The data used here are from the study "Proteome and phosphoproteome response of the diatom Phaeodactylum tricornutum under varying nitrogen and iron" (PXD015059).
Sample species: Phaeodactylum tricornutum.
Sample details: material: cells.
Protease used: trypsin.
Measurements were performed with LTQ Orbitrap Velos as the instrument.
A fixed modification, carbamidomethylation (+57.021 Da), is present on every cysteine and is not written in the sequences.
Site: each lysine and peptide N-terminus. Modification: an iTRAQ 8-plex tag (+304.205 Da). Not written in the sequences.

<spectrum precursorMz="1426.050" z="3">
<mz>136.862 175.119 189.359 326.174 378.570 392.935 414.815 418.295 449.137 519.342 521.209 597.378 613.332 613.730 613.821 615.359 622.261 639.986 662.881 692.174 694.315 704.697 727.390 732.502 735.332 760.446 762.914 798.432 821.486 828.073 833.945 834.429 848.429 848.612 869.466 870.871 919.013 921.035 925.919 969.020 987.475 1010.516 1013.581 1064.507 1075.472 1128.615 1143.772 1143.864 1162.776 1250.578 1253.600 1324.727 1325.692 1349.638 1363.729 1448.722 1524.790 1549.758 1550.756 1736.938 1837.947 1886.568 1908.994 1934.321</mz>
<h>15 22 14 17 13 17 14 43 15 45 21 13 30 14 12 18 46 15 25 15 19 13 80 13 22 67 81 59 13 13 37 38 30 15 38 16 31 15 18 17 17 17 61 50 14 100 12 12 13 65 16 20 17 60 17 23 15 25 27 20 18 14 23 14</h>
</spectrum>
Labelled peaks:
| m/z | ion |
|---|---|
| 175.119 | y1+ |
| 418.295 | b1+ |
| 519.342 | b2+ |
| 521.209 | y4+ |
| 622.261 | y5+ |
| 735.332 | y6+ |
| 760.446 | b4+ |
| 848.429 | y7+ |
| 1013.581 | b7+ |
| 1064.507 | y9+ |
| 1128.615 | b8+ |
| 1250.578 | y10+ |
| 1324.727 | b10+ |
| 1349.638 | y11+ |
| 1448.722 | y12+ |
| 1549.758 | y13+ |
| 1550.756 | y13+ iso1 |
Call: ITP[Oxidation]QPGVDPVEAAAAVAGESSTATWTVVWTDLLTACDR
Confidence in the match: 0.35
Could also be: another sequence or form 0.65